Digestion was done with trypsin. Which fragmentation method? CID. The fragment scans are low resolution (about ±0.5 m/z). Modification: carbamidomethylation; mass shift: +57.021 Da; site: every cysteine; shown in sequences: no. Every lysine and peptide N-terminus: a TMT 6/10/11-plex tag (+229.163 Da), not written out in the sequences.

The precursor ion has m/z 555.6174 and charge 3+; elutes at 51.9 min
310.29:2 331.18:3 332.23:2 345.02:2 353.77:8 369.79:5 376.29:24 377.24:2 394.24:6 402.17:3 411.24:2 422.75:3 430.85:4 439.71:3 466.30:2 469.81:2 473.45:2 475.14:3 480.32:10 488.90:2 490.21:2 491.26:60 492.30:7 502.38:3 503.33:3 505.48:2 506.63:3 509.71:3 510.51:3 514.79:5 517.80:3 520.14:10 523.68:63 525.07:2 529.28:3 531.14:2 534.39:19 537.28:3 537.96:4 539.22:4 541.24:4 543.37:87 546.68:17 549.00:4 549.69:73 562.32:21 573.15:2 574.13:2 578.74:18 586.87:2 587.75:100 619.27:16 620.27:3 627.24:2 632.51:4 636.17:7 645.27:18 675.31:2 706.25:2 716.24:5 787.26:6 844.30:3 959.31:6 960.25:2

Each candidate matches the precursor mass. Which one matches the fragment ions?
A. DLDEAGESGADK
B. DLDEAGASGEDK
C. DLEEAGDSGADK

Final answer: C, DLEEAGDSGADK. How many b and y ions match? 11 for A, 7 for B and 16 for C.

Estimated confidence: secure, 99%
Peak identities:
ion	m/z
y1	376.29
y2	491.26
y3	562.32
y4	619.27
y5	706.25
y6++	411.24
y7++	439.71
y8++	475.14
b4	716.24
b5	787.26
b6	844.30
b7	959.31
b7++	480.32
b8++	523.68
b10++	587.75
b11++	645.27
b9-H2O++	543.37
b10-H2O++	578.74
p-H2O+++	549.69
y1 13C	377.24
y2 13C	492.30
y4 13C	620.27
b7 13C	960.25